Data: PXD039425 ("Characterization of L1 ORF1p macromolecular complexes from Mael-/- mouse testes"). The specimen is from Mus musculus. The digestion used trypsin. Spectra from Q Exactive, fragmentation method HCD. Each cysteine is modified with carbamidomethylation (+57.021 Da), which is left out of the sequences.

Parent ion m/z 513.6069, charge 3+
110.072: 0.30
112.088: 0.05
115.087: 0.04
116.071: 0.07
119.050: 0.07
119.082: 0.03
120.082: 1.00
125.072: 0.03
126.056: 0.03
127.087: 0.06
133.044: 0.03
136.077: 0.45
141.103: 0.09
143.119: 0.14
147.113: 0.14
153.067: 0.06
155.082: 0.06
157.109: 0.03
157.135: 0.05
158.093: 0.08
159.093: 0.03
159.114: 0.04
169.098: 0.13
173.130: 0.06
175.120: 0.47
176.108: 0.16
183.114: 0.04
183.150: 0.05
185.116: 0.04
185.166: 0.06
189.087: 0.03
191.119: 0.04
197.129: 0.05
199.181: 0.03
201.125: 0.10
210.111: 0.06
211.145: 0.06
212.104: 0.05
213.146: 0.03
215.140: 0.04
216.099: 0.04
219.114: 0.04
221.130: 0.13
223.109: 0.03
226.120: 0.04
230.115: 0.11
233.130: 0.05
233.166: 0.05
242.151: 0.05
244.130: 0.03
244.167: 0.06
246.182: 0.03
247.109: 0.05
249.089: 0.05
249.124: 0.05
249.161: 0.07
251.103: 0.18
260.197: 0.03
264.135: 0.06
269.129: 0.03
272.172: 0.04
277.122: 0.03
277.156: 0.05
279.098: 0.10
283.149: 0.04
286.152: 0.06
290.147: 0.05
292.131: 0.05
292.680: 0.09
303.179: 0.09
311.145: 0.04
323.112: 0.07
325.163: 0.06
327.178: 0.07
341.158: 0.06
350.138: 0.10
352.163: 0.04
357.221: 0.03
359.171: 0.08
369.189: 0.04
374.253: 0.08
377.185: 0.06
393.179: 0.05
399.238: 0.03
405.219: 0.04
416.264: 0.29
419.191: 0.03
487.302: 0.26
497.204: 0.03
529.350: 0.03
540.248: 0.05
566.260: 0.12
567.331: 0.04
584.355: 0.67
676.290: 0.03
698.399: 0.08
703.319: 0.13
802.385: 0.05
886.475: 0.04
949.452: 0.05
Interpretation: FTQYLSTNPALQR, probability 0.99
Mods: none; Theoretical neutral mass: 1537.7889 Da; Error: +6.5 ppm; Stretches of unproven order: F1-T2, S6-T7
What each peak is: y(1)+ = 175.120, y(2)+ = 303.179, y(3)+ = 416.264, y(4)+ = 487.302, y(5)+ = 584.355, y(5)++ = 292.680, y(6)+ = 698.399, y(8)+ = 886.475, b(2)+ = 249.124, b(3)+ = 377.185, b(4)+ = 540.248, y(1)-H2O+ = 157.109, y(1)-NH3+ = 158.093, y(2)-NH3+ = 286.152, y(3)-NH3+ = 399.238, y(5)-NH3+ = 567.331, b(3)-H2O+ = 359.171, a(2)+ = 221.130, int PA-CO = 141.103, int PA = 169.098, int LS-CO = 173.130, int LS-H2O = 183.114, int ST = 189.087, int LS = 201.125, int NP = 212.104, int TN = 216.099, int TQ = 230.115, int LQ = 242.151, int YL-CO = 249.161, int QY-CO = 264.135, int YL = 277.156, int QY = 292.131, int TQY = 393.179, int QYL = 405.219, Imm-R-NH3 = 112.088, Imm-F = 120.082, Imm-Y = 136.077